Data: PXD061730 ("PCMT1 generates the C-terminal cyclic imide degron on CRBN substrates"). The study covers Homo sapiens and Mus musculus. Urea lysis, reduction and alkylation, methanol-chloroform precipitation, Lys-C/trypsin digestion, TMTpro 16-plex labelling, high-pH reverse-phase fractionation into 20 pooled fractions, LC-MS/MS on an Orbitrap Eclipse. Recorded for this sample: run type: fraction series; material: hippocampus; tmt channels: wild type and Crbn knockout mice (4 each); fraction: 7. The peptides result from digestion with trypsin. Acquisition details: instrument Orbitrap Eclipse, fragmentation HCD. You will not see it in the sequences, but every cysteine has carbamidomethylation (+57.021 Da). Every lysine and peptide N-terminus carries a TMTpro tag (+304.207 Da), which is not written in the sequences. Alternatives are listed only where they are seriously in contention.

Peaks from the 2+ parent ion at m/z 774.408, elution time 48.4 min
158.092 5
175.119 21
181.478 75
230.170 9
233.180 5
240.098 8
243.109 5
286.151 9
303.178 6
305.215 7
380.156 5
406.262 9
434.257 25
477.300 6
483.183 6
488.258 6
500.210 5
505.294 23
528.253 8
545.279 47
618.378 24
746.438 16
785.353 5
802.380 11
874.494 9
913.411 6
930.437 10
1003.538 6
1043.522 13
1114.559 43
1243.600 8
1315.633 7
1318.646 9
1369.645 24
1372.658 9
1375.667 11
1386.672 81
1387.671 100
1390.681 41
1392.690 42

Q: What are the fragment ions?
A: [(175.119, "y1 +R"), (303.178, "y2 +Q"), (488.258, "y4 +GQ"), (545.279, "y5 +G"), (802.380, "y7 +QE"), (930.437, "y8 +Q"), (1043.522, "y9 +L"), (1114.559, "y10 +A"), (434.257, "b1 +E"), (505.294, "b2 +A"), (618.378, "b3 +L"), (746.438, "b4 +Q"), (874.494, "b5 +Q"), (1003.538, "b6 +E"), (158.092, "y1-NH3"), (286.151, "y2-NH3"), (528.253, "y5-NH3"), (785.353, "y7-NH3"), (913.411, "y8-NH3"), (406.262, "a1"), (477.300, "a2"), (243.109, "int(GGQ)"), (305.215, "cleaved tag")]

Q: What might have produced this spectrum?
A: EALQQEGGQQR (secure)